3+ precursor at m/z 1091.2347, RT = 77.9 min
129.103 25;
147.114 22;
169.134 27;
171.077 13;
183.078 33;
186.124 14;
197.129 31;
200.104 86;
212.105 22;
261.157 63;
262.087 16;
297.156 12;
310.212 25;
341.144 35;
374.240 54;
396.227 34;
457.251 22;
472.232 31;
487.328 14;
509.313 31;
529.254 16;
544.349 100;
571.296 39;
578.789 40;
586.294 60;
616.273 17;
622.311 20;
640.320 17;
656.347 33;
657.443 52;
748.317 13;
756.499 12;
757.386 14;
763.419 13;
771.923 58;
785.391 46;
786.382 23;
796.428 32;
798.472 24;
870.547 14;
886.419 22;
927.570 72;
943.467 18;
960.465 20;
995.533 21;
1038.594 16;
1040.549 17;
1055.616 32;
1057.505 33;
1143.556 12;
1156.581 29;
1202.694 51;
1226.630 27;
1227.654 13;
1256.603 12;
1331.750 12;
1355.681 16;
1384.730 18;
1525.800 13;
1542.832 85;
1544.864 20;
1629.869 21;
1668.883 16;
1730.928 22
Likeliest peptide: AQPVIM[+15.9949]EPIM[+15.9949]NVSVTSPNEFQGNVIGLLNK
ID confidence: secure
PTMs: oxidation on M6 and oxidation on M10
Molecular formula: C143H235N37O46S2
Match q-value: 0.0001
Ions assigned:
- y1-H2O, 129.10
- y1, 147.11
- int(PV-CO), 169.13
- b2-NH3, 183.08
- int(PV), 197.13
- b2, 200.10
- int(PN), 212.11
- y2, 261.16
- int(M[+15.9949]N), 262.09
- b3, 297.16
- int(PVI), 310.21
- y3, 374.24
- b4, 396.23
- int(PVIM[+15.9949]), 457.25
- y4, 487.33
- b5, 509.31
- y5, 544.35
- int(PIM[+15.9949]NV), 571.30
- int(PVIM[+15.9949]E), 586.29
- int(PNEFQ), 616.27
- b6, 656.35
- y6, 657.44
- y7, 756.50
- y14-NH3++, 763.42
- y14++, 771.92
- b7, 785.39
- y8, 870.55
- y9, 927.57
- b9, 995.53
- y10-NH3, 1038.59
- y10, 1055.62
- y11, 1202.69
- b11, 1256.60
- y12, 1331.75
- b12, 1355.68
- y14-NH3, 1525.80
- y14, 1542.83
- y15, 1629.87
- y16, 1730.93

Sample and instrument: Source organism: Saccharomyces cerevisiae. The sample: material: mitochondria; genotype: fmp40 deletion; method: Orbitrap Exploris 480, DDA positive mode. Protein cleavage by trypsin. Ions fragmented via HCD.